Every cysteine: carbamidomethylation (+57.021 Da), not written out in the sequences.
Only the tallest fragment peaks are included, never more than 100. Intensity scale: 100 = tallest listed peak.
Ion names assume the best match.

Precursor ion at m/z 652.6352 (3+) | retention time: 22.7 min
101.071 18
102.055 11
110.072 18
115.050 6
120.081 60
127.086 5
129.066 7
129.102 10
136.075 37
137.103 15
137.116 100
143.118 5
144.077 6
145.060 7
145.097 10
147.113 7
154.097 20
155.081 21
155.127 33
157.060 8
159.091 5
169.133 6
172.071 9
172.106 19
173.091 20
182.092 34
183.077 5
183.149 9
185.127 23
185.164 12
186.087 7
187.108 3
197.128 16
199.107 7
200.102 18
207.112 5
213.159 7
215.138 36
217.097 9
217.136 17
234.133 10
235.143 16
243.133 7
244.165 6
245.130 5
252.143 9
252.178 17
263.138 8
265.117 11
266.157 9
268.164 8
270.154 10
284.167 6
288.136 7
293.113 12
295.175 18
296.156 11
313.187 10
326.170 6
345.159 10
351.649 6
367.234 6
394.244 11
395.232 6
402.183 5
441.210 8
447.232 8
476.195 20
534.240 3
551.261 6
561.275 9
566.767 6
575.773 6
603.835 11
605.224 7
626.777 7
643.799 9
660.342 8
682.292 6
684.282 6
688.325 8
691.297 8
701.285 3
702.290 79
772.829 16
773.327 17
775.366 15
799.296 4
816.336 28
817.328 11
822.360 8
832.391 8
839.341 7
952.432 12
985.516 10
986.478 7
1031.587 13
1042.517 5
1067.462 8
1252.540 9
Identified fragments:
185.127 → y1 +R[+10.0083]
345.159 → y2 +C
476.195 → y3 +M
702.290 → y5 +PE
351.649 → y5++
816.336 → y6 +N
952.432 → y7 +K[+8.0142]
1067.462 → y8 +D
534.240 → y8++
1252.540 → y10 +GQ
626.777 → y10++
691.297 → y11++ +E
772.829 → y12++ +Y
822.360 → y13++ +V
200.102 → b2 +QA
313.187 → b3 +I
684.282 → y5-H2O
799.296 → y6-NH3
682.292 → y11-H2O++
182.092 → b2-H2O
183.077 → b2-NH3
295.175 → b3-H2O
296.156 → b3-NH3
394.244 → b4-H2O
395.232 → b4-NH3
101.071 → a1
172.106 → a2
102.055 → immonium E
136.075 → immonium Y
773.327 → y12++ isotope
Call: QAIVYEGQDK[+8.0142]NPEMCR[+10.0083] - very likely
Mods: a heavy SILAC label on K10 and a heavy SILAC label on R16
Elemental formula: C68[13C]12H128N18[15N]6O28S2
Precursor mass error: -8.1 ppm
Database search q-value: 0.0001
Order taken from the database: Q1-A2, G7-Q8, P12-E13

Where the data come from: The sample was prepared from Homo sapiens. Conditions of this sample: strain: HEK293T; material: nuclear extract pull-down; extract: mononucleosome pull-down, in-gel digest; bait: H2AK119ub1 mononucleosome and unmodified H2A mononucleosome mixed. Protease used: trypsin. The mass spectrometer used was Q Exactive, with HCD as the fragmentation method.